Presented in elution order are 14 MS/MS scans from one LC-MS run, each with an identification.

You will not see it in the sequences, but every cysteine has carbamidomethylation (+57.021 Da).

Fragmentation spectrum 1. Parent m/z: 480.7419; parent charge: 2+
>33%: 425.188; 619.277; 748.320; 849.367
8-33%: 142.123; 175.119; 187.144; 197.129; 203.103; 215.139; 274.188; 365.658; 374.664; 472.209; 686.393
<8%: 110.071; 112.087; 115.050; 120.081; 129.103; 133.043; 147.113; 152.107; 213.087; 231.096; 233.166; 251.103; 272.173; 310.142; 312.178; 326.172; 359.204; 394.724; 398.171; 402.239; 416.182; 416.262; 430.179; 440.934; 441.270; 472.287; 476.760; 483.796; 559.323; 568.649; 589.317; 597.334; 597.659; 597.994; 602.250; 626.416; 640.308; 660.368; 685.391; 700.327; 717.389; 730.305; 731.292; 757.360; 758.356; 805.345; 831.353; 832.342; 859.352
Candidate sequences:
* GGEGTSLSPR | 90%
Formula: C38H65N13O16
Matched intensity: 8%
Precursor neutral mass: 959.469 Da
Peak identities: y1 at 175.119, y2 at 272.173, y3 at 359.204, y4 at 472.287, y5 at 559.323, y6 at 660.368, y7 at 717.389, b2 at 115.050, imm. R-NH3 at 112.087
Looks chimeric with: ITEFCHR (2+, m/z 481.73): b2 at 215.139, y2 at 312.178, y3 at 472.209, y4 at 619.277, y5 at 748.320, y6 at 849.367

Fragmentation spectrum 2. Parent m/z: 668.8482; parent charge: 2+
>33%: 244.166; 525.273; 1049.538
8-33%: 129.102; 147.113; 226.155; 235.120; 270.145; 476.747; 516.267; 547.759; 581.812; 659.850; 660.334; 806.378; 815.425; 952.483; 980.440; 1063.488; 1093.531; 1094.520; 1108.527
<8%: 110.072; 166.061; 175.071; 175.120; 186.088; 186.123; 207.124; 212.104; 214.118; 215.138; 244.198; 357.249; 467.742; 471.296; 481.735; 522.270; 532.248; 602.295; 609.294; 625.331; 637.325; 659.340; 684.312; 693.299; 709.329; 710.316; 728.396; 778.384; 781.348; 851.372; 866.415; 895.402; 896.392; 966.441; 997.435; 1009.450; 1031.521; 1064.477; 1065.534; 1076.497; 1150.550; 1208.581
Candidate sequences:
* SSLPHSQENLPK | 99%
Formula: C57H93N17O20
Matched intensity: 72%
Precursor neutral mass: 1335.682 Da
Peak identities: y1 at 147.113, y2 at 244.166, y3 at 357.249, y4 at 471.296, y6 at 728.396, y7 at 815.425, y8 at 952.483, y8^2 at 476.747, y9 at 1049.538, y9^2 at 525.273, y10^2 at 581.812, y11^2 at 625.331, b2 at 175.071, b5 at 522.270, b6 at 609.294, b9 at 980.440, b10 at 1093.531, y1-H2O at 129.102, y2-H2O at 226.155, y8-H2O^2 at 467.742, y9-H2O at 1031.521, y9-H2O^2 at 516.267, b3-H2O at 270.145, b10-NH3 at 1076.497, a10 at 1065.534, parent-H2O^2 at 659.850, parent-NH3^2 at 660.334, int(PH-CO) at 207.124, int(PH) at 235.120, int(PHSQEN) at 693.299, imm. H at 110.072

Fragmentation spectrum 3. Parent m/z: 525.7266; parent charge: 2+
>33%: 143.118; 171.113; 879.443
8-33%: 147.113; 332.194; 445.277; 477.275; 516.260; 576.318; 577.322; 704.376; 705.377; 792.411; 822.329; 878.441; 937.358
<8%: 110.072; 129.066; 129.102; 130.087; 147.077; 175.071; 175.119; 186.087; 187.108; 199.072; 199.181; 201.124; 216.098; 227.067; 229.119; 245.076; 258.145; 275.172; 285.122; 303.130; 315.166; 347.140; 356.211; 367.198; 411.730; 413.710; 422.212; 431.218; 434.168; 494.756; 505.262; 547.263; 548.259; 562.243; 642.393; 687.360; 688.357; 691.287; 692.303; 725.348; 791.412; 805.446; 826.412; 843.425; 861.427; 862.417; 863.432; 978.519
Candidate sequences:
* LDMEEEER | 90%
Formula: C41H67N11O19S
Matched intensity: 7%
Precursor neutral mass: 1049.439 Da
Peak identities: y1 at 175.119, y4 at 562.243, y5 at 691.287, y6 at 822.329, y7 at 937.358, b2 at 229.119, a2 at 201.124
Looks chimeric with: AVSSQMIGQK (2+, m/z 524.78): y1 at 147.113, b2 at 171.113, b3 at 258.145, y2 at 275.172, y3 at 332.194, y4 at 445.277, y5 at 576.318, y6 at 704.376, y7 at 791.412, y8 at 878.441

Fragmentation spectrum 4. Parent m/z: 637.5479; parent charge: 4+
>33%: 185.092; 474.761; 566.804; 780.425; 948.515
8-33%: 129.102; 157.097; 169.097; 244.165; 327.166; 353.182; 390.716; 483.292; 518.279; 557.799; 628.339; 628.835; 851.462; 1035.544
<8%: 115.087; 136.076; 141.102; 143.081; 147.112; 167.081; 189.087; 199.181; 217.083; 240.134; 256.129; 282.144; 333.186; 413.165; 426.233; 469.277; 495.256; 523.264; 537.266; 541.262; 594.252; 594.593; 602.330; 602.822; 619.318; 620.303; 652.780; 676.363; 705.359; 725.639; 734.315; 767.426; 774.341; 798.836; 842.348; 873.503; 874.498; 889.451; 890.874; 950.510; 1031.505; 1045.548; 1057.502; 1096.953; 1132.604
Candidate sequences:
* LLKPGEEPSEYTDEEDTKDHSK | 90%
Formula: C108H167N27O44
Matched intensity: 10%
Precursor neutral mass: 2546.162 Da
Peak identities: y1 at 147.112, y11^2 at 652.780, y12^2 at 734.315, y13^2 at 798.836, y14^2 at 842.348, y15^2 at 890.874, y15^3 at 594.252, y19^2 at 1096.953, y20^3 at 774.341, b7 at 767.426, y1-H2O at 129.102, a2 at 199.181, imm. Y at 136.076
Looks chimeric with: AAPSPAPAEPAAPK (2+, m/z 637.84): b2 at 143.081, b3 at 240.134, y2 at 244.165, b4 at 327.166, y5 at 483.292, b6 at 495.256, y8 at 780.425, y9 at 851.462, y10 at 948.515, b12 at 1031.505, y11 at 1035.544

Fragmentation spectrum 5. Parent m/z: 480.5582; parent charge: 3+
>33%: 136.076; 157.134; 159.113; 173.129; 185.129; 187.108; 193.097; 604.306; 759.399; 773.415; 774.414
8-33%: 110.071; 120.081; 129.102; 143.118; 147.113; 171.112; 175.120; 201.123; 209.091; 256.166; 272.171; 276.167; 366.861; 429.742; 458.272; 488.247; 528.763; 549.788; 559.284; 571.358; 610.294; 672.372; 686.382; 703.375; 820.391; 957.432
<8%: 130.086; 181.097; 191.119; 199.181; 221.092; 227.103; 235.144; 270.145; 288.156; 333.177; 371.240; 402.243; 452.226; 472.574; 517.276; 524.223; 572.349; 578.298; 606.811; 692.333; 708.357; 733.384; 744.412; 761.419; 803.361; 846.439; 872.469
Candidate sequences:
* GYYVHQDMLGEK | 99%
Formula: C64H94N16O20S
Matched intensity: 18%
Precursor neutral mass: 1438.653 Da
Peak identities: y1 at 147.113, y3 at 333.177, y6 at 692.333, y7 at 820.391, y8 at 957.432, y9^2 at 528.763, y10^2 at 610.294, b2 at 221.092, y1-H2O at 129.102, y1-NH3 at 130.086, y5-H2O at 559.284, y7-NH3 at 803.361, a2 at 193.097, imm. H at 110.071, imm. Y at 136.076
Looks chimeric with: ALAVSDLNR (2+, m/z 479.77): y1 at 175.120, b2 at 185.129, b3 at 256.166, y3 at 402.243, y4 at 517.276, y5 at 604.306, y6 at 703.375, y7 at 774.414

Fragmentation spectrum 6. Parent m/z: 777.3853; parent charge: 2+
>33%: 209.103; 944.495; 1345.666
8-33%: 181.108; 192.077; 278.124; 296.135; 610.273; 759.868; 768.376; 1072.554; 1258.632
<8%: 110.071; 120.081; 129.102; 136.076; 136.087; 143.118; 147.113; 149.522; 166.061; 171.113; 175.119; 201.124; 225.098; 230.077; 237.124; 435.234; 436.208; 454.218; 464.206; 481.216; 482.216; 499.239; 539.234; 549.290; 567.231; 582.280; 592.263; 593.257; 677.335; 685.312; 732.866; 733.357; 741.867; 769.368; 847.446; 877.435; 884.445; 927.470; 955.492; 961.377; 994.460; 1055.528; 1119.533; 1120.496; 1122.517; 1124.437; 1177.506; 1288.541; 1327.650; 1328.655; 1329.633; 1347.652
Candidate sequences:
* AHSWQPGIQNPYR | 99%
Formula: C70H100N22O19
Matched intensity: 81%
Precursor neutral mass: 1552.756 Da
Peak identities: y1 at 175.119, y3 at 435.234, y5 at 677.335, y7 at 847.446, y8 at 944.495, y9 at 1072.554, y10 at 1258.632, y11 at 1345.666, y12^2 at 741.867, b2 at 209.103, b3 at 296.135, b4 at 482.216, b5 at 610.273, b8 at 877.435, b10 at 1119.533, y8-NH3 at 927.470, y9-NH3 at 1055.528, y11-H2O at 1327.650, y12-H2O^2 at 732.866, y12-NH3^2 at 733.357, b3-H2O at 278.124, b4-H2O at 464.206, b5-H2O at 592.263, a2 at 181.108, a4 at 454.218, a5 at 582.280, parent-H2O^2 at 768.376, int(GI-CO) at 143.118, int(GI) at 171.113, int(HS) at 225.098, int(HSWQ) at 539.234, imm. H at 110.071, imm. Y at 136.076, y11-H2O isotope at 1328.655

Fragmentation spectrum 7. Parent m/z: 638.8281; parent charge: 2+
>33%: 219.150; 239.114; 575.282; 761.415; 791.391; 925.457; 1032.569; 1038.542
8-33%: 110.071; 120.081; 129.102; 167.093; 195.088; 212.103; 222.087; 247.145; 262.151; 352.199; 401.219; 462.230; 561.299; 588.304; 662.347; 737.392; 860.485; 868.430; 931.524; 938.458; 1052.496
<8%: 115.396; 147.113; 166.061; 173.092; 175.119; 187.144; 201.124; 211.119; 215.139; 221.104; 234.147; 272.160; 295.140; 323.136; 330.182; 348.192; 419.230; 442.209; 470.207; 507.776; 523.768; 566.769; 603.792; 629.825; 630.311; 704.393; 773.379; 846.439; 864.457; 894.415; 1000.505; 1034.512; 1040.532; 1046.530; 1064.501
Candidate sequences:
* THIGMSVQTFR | 99%
Formula: C55H89N17O16S
Matched intensity: 41%
Precursor neutral mass: 1275.642 Da
Peak identities: y1 at 175.119, y6 at 737.392, y7 at 868.430, y8 at 925.457, y9 at 1038.542, y10^2 at 588.304, b2 at 239.114, b3 at 352.199, b2-H2O at 221.104, a2 at 211.119, parent-H2O^2 at 629.825, parent-NH3^2 at 630.311, imm. H at 110.071, imm. F at 120.081

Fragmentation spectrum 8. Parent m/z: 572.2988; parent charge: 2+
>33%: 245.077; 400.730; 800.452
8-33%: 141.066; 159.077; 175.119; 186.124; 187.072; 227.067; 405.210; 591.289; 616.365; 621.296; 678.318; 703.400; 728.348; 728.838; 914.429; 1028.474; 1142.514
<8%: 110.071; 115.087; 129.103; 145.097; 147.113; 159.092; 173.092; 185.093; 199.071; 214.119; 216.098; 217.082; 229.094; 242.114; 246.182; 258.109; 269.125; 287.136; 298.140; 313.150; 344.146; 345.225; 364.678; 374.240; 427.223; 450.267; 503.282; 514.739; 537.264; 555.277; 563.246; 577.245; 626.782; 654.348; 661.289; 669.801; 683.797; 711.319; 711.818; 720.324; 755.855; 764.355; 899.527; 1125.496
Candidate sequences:
* EDVPSLEGAVK | 99%
Formula: C49H82N12O19
Matched intensity: 44%
Precursor neutral mass: 1142.583 Da
Peak identities: y1 at 147.113, y2 at 246.182, y4 at 374.240, y5 at 503.282, y6 at 616.365, y7 at 703.400, y8 at 800.452, y8^2 at 400.730, y9 at 899.527, y9^2 at 450.267, b2 at 245.077, b3 at 344.146, y1-H2O at 129.103, b2-H2O at 227.067, a2 at 217.082, int(PS) at 185.093, int(PSLEGA) at 555.277
Looks chimeric with: ADATNVNNWHWTER (3+, m/z 571.93): y1 at 175.119, b2 at 187.072, b3 at 258.109, y3 at 405.210, y4 at 591.289, y5 at 728.348, y6 at 914.429, y7 at 1028.474, y8 at 1142.514

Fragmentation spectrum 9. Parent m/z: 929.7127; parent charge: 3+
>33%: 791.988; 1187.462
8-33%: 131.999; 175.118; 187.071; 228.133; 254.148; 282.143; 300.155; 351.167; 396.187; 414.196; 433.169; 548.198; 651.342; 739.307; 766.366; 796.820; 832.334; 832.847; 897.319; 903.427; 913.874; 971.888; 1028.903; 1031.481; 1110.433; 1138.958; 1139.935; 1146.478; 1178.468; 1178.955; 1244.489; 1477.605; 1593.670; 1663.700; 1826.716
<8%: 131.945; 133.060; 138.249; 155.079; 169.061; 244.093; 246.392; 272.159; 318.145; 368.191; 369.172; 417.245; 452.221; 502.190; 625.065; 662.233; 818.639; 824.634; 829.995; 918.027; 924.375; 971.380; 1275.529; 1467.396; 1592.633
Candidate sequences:
* EGINPGYDDYADSDEDQHDAYLER | 99%
Formula: C117H163N31O49
Matched intensity: 71%
Precursor neutral mass: 2786.116 Da
Peak identities: y1 at 175.118, y3 at 417.245, y5 at 651.342, y6 at 766.366, y7 at 903.427, y7^2 at 452.221, y8 at 1031.481, y10 at 1275.529, y12 at 1477.605, y12^2 at 739.307, y13 at 1592.633, y13^2 at 796.820, y14 at 1663.700, y14^2 at 832.334, y15 at 1826.716, y15^2 at 913.874, y16^2 at 971.380, y17^2 at 1028.903, y18^2 at 1110.433, y19^2 at 1138.958, y20^2 at 1187.462, y21^2 at 1244.489, y21^3 at 829.995, b2 at 187.071, b3 at 300.155, b4 at 414.196, y20-NH3^2 at 1178.955, b2-H2O at 169.061, b3-H2O at 282.143, b4-H2O at 396.187, b11-NH3 at 1178.468, a3 at 272.159, int(PG) at 155.079, int(IN) at 228.133, int(DQ) at 244.093, int(PGY) at 318.145, int(PGYD) at 433.169, int(PGYDD) at 548.198, y16^2 isotope at 971.888

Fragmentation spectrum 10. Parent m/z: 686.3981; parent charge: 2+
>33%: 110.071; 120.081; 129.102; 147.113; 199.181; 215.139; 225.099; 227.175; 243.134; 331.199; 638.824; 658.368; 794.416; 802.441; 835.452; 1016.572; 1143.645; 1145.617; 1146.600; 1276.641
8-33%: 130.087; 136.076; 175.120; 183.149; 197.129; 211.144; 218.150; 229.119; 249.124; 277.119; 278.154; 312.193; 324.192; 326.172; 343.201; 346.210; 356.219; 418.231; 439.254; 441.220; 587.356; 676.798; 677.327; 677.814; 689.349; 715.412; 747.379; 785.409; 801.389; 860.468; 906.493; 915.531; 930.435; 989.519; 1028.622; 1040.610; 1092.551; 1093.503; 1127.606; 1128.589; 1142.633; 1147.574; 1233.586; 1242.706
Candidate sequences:
* IIETLSQQLQAK | 99%
Formula: C60H106N16O20
Matched intensity: 34%
Precursor neutral mass: 1370.782 Da
Peak identities: y1 at 147.113, y2 at 218.150, y3 at 346.210, y5 at 587.356, y6 at 715.412, y7 at 802.441, y8 at 915.531, y9 at 1016.572, y10 at 1145.617, b2 at 227.175, b3 at 356.219, y1-H2O at 129.102, y1-NH3 at 130.087, y7-NH3 at 785.409, y10-H2O at 1127.606, y10-NH3 at 1128.589, b4-H2O at 439.254, a2 at 199.181
Looks chimeric with: HSTQSLFEYMK (2+, m/z 685.83): b2 at 225.099, y2 at 278.154, y3 at 441.220, b7 at 801.389, b8 at 930.435, b9 at 1093.503, y10 at 1233.586

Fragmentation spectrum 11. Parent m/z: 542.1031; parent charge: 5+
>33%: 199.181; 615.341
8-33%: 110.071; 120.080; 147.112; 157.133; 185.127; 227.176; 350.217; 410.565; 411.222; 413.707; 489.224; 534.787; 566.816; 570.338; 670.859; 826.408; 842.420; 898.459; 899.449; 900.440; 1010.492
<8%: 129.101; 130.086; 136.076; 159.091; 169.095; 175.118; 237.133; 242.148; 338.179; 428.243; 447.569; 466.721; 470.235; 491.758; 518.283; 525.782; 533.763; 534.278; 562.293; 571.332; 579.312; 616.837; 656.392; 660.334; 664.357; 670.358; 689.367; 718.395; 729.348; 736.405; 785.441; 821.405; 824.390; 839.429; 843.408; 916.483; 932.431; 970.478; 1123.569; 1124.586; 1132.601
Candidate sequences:
* LLSGVLFHSNPALQPPAEHKPGLGAR | 90%
Formula: C123H196N36O33
Matched intensity: 50%
Precursor neutral mass: 2705.479 Da
Peak identities: y1 at 175.118, y6 at 570.338, y10^2 at 518.283, y11 at 1132.601, y11^2 at 566.816, y12^2 at 615.341, y12^3 at 410.565, b2 at 227.176, b10^2 at 534.787, b19^3 at 670.358, y13-NH3^2 at 670.859, b10-H2O^2 at 525.782, a2 at 199.181, int(AL-CO) at 157.133, int(PA) at 169.095, int(AL) at 185.127, int(LQ) at 242.148, imm. H at 110.071, imm. F at 120.080

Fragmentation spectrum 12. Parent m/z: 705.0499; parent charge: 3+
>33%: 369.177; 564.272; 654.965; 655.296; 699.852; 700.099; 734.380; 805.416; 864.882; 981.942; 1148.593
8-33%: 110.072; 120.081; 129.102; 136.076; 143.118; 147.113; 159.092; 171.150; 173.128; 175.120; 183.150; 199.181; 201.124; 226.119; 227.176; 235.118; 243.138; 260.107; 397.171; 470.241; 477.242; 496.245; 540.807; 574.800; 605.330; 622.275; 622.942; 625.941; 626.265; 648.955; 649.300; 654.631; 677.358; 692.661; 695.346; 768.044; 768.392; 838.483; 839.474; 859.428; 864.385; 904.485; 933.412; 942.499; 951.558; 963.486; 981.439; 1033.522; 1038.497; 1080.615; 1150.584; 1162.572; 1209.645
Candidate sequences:
* NKPLNSLALEEVAGLSSQSR | 99%
Formula: C89H153N27O32
Matched intensity: 31%
Precursor neutral mass: 2112.128 Da
Peak identities: y1 at 175.120, y4 at 477.242, y5 at 564.272, y6 at 677.358, y7 at 734.380, y8 at 805.416, y9 at 904.485, y10 at 1033.522, y11 at 1162.572, b8 at 838.483, b9 at 951.558, b10 at 1080.615, b10^2 at 540.807, b11 at 1209.645, b11^2 at 605.330, b2-NH3 at 226.119

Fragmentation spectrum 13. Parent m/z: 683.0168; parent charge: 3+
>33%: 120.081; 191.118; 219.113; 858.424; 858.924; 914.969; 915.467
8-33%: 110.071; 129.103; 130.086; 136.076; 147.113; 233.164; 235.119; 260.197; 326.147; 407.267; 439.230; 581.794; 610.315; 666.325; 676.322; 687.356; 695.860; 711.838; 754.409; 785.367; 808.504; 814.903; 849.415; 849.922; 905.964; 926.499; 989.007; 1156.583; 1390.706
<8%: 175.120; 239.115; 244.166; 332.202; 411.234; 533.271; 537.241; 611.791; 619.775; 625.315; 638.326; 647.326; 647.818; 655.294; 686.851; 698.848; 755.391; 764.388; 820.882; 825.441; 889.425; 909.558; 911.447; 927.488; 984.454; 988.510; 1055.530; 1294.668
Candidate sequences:
* AFLSTHPHTETAFEAFLK | 99%
Formula: C96H139N23O27
Matched intensity: 82%
Precursor neutral mass: 2046.029 Da
Peak identities: y1 at 147.113, y2 at 260.197, y3 at 407.267, y6 at 754.409, y7 at 825.441, y8 at 926.499, y9 at 1055.530, y10 at 1156.583, y12 at 1390.706, y12^2 at 695.860, y13^2 at 764.388, y14^2 at 814.903, y15^2 at 858.424, y16^2 at 914.969, y16^3 at 610.315, y17^2 at 988.510, b2 at 219.113, b3 at 332.202, b11^2 at 611.791, b12^2 at 647.326, b14^2 at 785.367, b15^2 at 820.882, y1-H2O at 129.103, y1-NH3 at 130.086, y11-H2O^2 at 638.326, y12-H2O^2 at 686.851, y13-H2O^2 at 755.391, y15-H2O^2 at 849.415, y15-NH3^2 at 849.922, y16-H2O^2 at 905.964, b13-H2O^2 at 711.838, a2 at 191.118, int(HP) at 235.119, int(TH) at 239.115, int(STH) at 326.147, int(LSTH) at 439.230, imm. H at 110.071, imm. F at 120.081, y15^2 isotope at 858.924, y16^2 isotope at 915.467, y17^2 isotope at 989.007

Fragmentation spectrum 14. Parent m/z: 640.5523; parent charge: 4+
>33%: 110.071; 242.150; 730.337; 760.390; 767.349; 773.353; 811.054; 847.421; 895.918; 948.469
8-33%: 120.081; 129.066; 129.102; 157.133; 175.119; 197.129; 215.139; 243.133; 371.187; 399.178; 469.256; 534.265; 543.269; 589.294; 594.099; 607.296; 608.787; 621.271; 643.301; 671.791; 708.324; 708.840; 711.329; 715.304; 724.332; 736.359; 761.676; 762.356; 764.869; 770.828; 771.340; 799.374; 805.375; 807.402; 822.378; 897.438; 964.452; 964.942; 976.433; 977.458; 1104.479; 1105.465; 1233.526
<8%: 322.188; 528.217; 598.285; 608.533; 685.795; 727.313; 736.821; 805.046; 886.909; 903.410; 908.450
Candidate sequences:
* GALEGGFHFDLSDGAHTSPGHFFR | 99%
Formula: C116H159N33O34
Matched intensity: 68%
Precursor neutral mass: 2558.180 Da
Peak identities: y1 at 175.119, y2 at 322.188, y3 at 469.256, y6 at 760.390, y7 at 847.421, y8 at 948.469, y9^2 at 543.269, y11^2 at 607.296, y13^2 at 708.324, y14^2 at 764.869, y15^2 at 822.378, y16^2 at 895.918, y17^2 at 964.452, y17^3 at 643.301, y19^3 at 711.329, y20^3 at 730.337, y21^3 at 773.353, y22^3 at 811.054, y22^4 at 608.533, b2 at 129.066, b3 at 242.150, y4-NH3 at 589.294, y9-H2O^2 at 534.265, y11-H2O^2 at 598.285, y16-H2O^2 at 886.909, int(LE-CO) at 215.139, int(LE) at 243.133, int(GGFH) at 399.178, imm. H at 110.071, imm. F at 120.081, y22^4 isotope at 608.787

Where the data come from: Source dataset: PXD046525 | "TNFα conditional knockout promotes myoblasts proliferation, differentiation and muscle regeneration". The sample analysed here came from Mus musculus. The peptides result from digestion with trypsin. Acquired on Orbitrap Exploris 480 with HCD.